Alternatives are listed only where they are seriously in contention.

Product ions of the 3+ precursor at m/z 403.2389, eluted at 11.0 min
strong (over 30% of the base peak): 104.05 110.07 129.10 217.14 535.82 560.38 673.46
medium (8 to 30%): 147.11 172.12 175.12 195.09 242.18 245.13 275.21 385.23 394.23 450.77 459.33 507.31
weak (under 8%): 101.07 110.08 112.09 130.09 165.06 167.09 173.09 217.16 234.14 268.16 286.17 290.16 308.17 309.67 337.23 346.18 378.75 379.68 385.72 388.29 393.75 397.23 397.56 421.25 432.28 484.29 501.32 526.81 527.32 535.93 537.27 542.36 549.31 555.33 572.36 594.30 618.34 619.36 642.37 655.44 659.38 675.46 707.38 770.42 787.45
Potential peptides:
* HGLIQSAVARR (prob. 0.99)
PTMs: none | Theoretical neutral mass: 1206.6945 Da | Precursor mass error: +0.3 ppm | Backbone bonds with an ion: 8 of 10 | Source protein: Ribosome-binding factor A (rbfA, B2UQQ2) | Residues: 68-78 | Protein's organism: Akkermansia muciniphila | Measured neutral mass: 1206.695 Da
Fragment matches: 535.82 y10++, 110.07 imm. H, 507.31 y9++, 450.77 y8++, 195.09 b2+, 175.12 y1+, 385.23 y3-NH3+, 394.23 y7++, 642.37 y6-NH3+, 421.25 b4+, 397.23 parent-H2O+++, 770.42 y7-NH3+, 308.17 b3+, 484.29 y4-NH3+, 397.56 parent-NH3+++, 290.16 b3-H2O+, 309.67 b6-H2O++, 787.45 y7+, 167.09 a2+, 501.32 y4+, 112.09 imm. R-NH3, 385.72 y7-NH3++, 572.36 y5+, 549.31 b5+, 707.38 b7+, 618.34 b6-H2O+, 101.07 imm. Q, 555.33 y5-NH3+

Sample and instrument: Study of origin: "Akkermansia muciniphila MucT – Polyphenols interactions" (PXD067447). Organism of origin: Akkermansia muciniphila ATCC BAA-835. Recorded for this sample: strain: MucT (ATCC BAA-835); material: cells; medium: basal medium; treatment: vehicle control; time: 21 h. The digestion used trypsin. These are HCD spectra acquired on Orbitrap Exploris 480.